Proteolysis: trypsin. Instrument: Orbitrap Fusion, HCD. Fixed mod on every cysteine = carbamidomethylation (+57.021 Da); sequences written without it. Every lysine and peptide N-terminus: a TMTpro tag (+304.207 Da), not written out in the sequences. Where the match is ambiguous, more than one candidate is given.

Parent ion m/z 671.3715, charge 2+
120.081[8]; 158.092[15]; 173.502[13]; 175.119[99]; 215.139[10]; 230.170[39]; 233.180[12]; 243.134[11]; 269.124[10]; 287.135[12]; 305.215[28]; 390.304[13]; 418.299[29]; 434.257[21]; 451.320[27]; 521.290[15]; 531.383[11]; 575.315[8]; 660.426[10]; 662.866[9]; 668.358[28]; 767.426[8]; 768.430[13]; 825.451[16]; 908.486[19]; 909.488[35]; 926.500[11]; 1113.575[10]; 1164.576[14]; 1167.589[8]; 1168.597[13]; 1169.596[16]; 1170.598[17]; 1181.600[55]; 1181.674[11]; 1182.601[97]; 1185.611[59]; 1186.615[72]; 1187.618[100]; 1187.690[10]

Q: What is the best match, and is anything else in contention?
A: ESFVGTLER, probability 99%

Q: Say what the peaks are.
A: [(120.081, "Imm-F"), (158.092, "y1-NH3"), (175.119, "y1"), (287.135, "y2-NH3"), (305.215, "intact tag"), (434.257, "b1"), (521.290, "b2"), (575.315, "y5"), (668.358, "b3"), (767.426, "b4"), (908.486, "y8")]

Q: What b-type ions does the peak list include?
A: b1, b2, b3 and b4.

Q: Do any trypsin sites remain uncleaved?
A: None present.

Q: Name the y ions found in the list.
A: y1, y5 and y8.

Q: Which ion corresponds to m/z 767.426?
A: Ion: b4. m/z: 767.426. Corresponds to the first 4 residues (ESFV), charge 1+.